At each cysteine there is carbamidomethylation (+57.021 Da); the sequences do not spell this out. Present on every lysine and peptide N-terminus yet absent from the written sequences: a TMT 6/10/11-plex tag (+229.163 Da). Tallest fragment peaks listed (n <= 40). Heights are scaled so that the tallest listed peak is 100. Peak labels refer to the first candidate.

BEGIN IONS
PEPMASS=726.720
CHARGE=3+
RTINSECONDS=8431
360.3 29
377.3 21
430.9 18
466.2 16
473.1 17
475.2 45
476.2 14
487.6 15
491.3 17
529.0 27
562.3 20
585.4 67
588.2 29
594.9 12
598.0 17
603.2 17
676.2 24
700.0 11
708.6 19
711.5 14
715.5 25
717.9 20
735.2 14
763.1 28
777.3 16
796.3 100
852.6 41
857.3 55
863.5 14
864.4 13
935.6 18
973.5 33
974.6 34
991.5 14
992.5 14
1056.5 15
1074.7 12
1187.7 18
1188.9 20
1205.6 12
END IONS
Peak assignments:
y3 +GQR 360.3
y4 +D 475.2
y5 +L 588.2
y7 +QF 863.5
y8 +Q 991.5
y10 +TI 1205.6
y10^2 603.2
y12^2 +PI 708.6
b6^2 430.9
b7 +I 973.5
b8 +T 1074.7
b9 +I 1187.7
b12^2 +QQF 796.3
b13^2 +L 852.6
b8-H2O 1056.5
b8-H2O^2 529.0
b9-H2O^2 585.4
y4 13C 476.2
Peptide: LSM[Oxidation]ADPITIQQFLDGQR, high, 99%
Intensity explained: 54%
Cleavages seen: 9 of 16
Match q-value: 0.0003
Source protein: E3 ubiquitin-protein ligase (PAPYR_3188, A0ABQ8UN07)
Position in protein: 4142-4158
Measured neutral mass: 2177.138 Da
Order not fixed by the main ion series: L1-D5, Q11-F12, G15-R17

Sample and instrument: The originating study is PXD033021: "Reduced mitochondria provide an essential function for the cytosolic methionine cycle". The sample originates from Paratrimastix pyriformis. Conditions of this sample: material: cells; tmt channels: differential centrifugation subcellular fractions (LOPIT). The proteins had been digested by trypsin. Instrument: Orbitrap Fusion; fragmentation: CID. Fragment masses are of low resolution, good to about 0.5 m/z.